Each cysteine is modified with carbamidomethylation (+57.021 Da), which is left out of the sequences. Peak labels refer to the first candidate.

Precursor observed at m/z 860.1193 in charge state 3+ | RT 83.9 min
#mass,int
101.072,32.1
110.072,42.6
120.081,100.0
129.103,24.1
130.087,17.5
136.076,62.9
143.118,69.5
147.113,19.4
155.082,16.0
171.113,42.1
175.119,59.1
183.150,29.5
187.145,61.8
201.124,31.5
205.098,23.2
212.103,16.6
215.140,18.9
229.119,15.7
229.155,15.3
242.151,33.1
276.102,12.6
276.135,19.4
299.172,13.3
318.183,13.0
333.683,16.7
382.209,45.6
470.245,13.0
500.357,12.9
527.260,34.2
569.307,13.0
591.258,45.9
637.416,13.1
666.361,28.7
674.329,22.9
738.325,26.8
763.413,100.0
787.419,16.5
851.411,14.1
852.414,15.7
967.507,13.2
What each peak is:
  101.072 a1+
  110.072 immonium H
  120.081 immonium F
  129.103 y1-H2O+
  130.087 y1-NH3+
  147.113 y1+
  212.103 b2-CH4SO+
  276.102 b2+
  299.172 int. IAN
  333.683 y8++
  382.209 y9++
  470.245 b4-H2O+
  569.307 y7+
  666.361 y8+
  763.413 y9+
  787.419 y18++
  967.507 y11+
Sequence: QM[+15.9949]LVPHGLLGPGPIANGFPPGGPGGPK (confidence 90%)
PTMs: oxidation on M2
Chemical formula: C118H184N32O31S
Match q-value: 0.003
Protein: Serine/threonine-protein phosphatase 1 regulatory subunit 10 (PPP1R10, Q96QC0)
Position in protein: 612-638
Taxon: Homo sapiens

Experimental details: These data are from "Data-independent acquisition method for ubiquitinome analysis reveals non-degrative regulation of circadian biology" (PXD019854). The origin of the sample is Homo sapiens. Digestion was done with trypsin. Acquired on Q Exactive with HCD.